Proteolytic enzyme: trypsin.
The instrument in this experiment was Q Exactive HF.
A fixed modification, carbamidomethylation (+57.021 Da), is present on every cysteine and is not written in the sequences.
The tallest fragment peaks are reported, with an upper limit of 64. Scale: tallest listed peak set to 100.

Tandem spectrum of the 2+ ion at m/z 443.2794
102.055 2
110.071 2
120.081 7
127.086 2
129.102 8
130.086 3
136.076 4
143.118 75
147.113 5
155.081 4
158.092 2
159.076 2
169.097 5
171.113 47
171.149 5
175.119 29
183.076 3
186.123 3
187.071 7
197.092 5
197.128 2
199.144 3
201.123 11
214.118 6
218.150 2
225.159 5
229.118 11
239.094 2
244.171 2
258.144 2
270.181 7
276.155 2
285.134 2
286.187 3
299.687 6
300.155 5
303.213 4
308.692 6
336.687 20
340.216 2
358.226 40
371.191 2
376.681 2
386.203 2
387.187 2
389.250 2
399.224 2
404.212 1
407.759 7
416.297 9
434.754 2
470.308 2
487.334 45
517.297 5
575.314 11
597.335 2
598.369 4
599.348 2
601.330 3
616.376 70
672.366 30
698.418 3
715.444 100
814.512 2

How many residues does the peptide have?
Residues: 8.

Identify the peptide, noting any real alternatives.
AVVEALKR
Conf.: 99%

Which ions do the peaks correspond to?
102.055: imm. E, 143.118: a2, 158.092: y1-NH3, 171.113: b2, 171.149: int VV-CO, 175.119: y1, 199.144: int VV, 201.123: int VE-CO, 229.118: int VE, 244.171: y4++, 270.181: b3, 286.187: y2-NH3, 299.687: y5-H2O++, 300.155: int VEA, 303.213: y2, 308.692: y5++, 358.226: y6++, 399.224: b4, 407.759: y7++, 416.297: y3, 470.308: y4-NH3, 487.334: y4, 598.369: y5-H2O, 599.348: y5-NH3, 616.376: y5, 698.418: y6-NH3, 715.444: y6, 814.512: y7

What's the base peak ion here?
The peak at m/z 715.444 comes from y6, that is, the last 6 residues (VEALKR), charge 1+.